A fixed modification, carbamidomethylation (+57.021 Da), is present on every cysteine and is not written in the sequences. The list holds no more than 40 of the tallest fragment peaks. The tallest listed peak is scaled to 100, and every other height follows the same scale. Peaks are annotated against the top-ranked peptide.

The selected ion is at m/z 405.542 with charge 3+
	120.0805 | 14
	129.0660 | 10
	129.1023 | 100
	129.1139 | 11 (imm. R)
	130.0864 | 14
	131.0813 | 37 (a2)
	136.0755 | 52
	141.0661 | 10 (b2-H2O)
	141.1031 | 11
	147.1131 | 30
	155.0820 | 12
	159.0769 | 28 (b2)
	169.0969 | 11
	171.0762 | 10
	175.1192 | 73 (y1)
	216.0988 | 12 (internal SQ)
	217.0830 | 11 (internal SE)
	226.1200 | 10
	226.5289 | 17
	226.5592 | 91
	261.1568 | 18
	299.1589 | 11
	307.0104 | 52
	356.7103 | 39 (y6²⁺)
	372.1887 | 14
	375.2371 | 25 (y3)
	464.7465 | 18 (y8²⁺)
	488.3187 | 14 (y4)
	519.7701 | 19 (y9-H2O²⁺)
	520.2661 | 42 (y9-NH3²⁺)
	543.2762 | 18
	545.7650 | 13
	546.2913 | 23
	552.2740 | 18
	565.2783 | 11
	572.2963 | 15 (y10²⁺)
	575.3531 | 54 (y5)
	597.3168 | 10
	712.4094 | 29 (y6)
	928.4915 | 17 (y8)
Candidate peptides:
* ASQSEHSLTVR 99%
Modified residues: none | Formula: C49H83N17O19 | Theoretical neutral mass: 1213.6051 Da | Matched intensity: 44% | Bond coverage: 8 of 10 | Protein match: Pyruvate dehydrogenase E1 component subunit beta (FOMPIDRAFT_1046783, S8EHS1) | Neutral mass: 1213.604 Da | Termini: one end was not made by the enzyme | Residues the ladder does not order: S4-E5, T9-V10

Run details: Taxon: Fomitopsis pinicola. Enzyme used for proteolysis: trypsin. Instrument | Orbitrap Exploris 480.